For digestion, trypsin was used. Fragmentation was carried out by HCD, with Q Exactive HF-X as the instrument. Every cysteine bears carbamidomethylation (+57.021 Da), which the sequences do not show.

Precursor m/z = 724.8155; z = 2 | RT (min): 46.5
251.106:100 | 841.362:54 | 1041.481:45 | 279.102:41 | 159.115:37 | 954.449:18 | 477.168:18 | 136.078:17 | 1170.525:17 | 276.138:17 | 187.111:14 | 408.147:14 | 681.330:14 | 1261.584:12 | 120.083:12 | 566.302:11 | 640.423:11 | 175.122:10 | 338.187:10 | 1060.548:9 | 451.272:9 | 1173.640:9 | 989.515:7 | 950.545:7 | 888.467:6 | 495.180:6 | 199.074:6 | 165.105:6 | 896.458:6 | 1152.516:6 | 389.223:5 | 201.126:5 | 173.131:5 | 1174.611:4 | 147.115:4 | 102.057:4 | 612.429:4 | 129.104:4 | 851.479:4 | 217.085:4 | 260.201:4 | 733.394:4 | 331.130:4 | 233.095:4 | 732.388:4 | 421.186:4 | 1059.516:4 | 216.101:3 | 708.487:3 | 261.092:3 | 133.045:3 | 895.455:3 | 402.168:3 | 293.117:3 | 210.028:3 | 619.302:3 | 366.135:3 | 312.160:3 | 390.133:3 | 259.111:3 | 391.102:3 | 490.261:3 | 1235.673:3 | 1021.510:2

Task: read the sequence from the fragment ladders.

Precursor m/z 724.8155, charge 2+, neutral mass 1447.616 Da.

For the y series, read from the C-terminus and start from water plus a proton (19.018):
y1 175.122: +156.104 = R
y2 338.187: +163.065 = Y
y3 451.272: +113.085 = L/I
y4 566.302: +115.030 = D
y5 681.330: +115.028 = D
y6 841.362: +160.032 = C(+57.02)
y7 954.449: +113.087 = L/I
y8 1041.481: +87.032 = S
y9 1170.525: +129.044 = E
Between the last y ion and the whole peptide (MH+): 278.10 = a mass that would fit D + Y, or F + M

From a start of one proton (1.007), the b ions read from the N-terminal end:
b2 279.102: +278.095 = a mass that would fit D + Y, or F + M, or M + M(+15.99)
b3 408.147: +129.045 = E
b4 495.180: +87.033 = S

Sequence with mass gaps: <278.095>ESLCDDLYR. Each L may be isoleucine.

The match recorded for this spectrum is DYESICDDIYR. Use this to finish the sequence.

- DY: calculated 278.090, observed 278.095
The peptide's calculated mass is 1447.593 Da.

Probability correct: 99%
Peak identities: 251.106 -> a2; 841.362 -> y6; 1041.481 -> y8; 279.102 -> b2; 954.449 -> y7; 477.168 -> b4-H2O; 136.078 -> immonium Y; 1170.525 -> y9; 408.147 -> b3; 681.330 -> y5; 566.302 -> y4; 175.122 -> y1; 338.187 -> y2; 451.272 -> y3; 495.180 -> b4; 199.074 -> int. ES-H2O; 1152.516 -> y9-H2O; 201.126 -> int. SI; 173.131 -> int. SI-CO; 102.057 -> immonium E; 217.085 -> int. ES; 421.186 -> y6^2+; 261.092 -> b2-H2O; 133.045 -> immonium C(cam); 293.117 -> int. YE; 390.133 -> b3-H2O
Probable co-eluting peptide: SVSDYYLEDDIK (2+), giving 147.115 -> y1; 187.111 -> b2; 260.201 -> y2; 490.261 -> y4; 619.302 -> y5; 732.388 -> y6; 895.455 -> y7